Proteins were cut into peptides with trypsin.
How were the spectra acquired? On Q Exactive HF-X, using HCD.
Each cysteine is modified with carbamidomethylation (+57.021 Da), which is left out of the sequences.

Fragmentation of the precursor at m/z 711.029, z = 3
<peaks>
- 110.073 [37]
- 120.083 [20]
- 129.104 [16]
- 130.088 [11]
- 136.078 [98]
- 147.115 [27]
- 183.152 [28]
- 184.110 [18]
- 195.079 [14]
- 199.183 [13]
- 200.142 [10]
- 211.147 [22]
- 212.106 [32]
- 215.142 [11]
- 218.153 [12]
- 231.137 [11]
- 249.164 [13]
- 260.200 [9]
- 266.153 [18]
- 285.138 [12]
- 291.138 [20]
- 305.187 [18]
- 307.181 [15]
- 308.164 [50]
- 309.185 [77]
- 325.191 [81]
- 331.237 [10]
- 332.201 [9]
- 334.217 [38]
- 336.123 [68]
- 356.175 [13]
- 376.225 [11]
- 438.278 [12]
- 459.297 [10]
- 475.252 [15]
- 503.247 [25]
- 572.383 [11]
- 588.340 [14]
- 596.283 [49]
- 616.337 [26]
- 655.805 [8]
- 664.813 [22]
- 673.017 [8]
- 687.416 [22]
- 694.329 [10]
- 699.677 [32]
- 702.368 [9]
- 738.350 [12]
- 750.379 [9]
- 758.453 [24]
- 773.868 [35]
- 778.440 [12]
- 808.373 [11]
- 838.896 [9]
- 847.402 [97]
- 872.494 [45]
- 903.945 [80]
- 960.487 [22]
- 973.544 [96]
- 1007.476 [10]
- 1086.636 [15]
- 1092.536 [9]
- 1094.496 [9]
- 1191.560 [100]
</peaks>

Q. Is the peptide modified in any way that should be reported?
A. None.

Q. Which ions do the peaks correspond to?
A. y12 at 1191.560; y16^2 at 847.402; b3 at 325.191; y17^2 at 903.945; b3-NH3 at 308.164; y12^2 at 596.283; imm(H) at 110.073; y15^2 at 773.868; b2 at 212.106; int PI-CO at 183.152; y1 at 147.115; int FAFH at 503.247; y13^2 at 664.813; int PI at 211.147; y18^2 at 960.487; imm(F) at 120.083; a2 at 184.110; y3 at 305.187; y1-H2O at 129.104; b3-H2O at 307.181; b2-NH3 at 195.079; int AFH at 356.175; y14^2 at 738.350; int FH at 285.138; b4 at 438.278; y2 at 218.153; y1-NH3 at 130.088; y4 at 376.225; y8 at 808.373; y10 at 1007.476; y2-H2O at 200.142; y7 at 694.329; y11 at 1094.496; y16-NH3^2 at 838.896; int IFA at 332.201; y13-H2O^2 at 655.805; y19^3 at 673.017

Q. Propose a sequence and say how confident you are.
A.
1. NPIIFAFHPSAQNCSAASAK, probability 0.99
Further peaks fit a co-eluting peptide: GDYLTNADIQALK, charge 2, m/z 711.38; its peaks: y2 at 260.200; y3 at 331.237; b3 at 336.123; y4 at 459.297; y5 at 572.383; y6 at 687.416; y7 at 758.453; y8 at 872.494; y9 at 973.544; y10 at 1086.636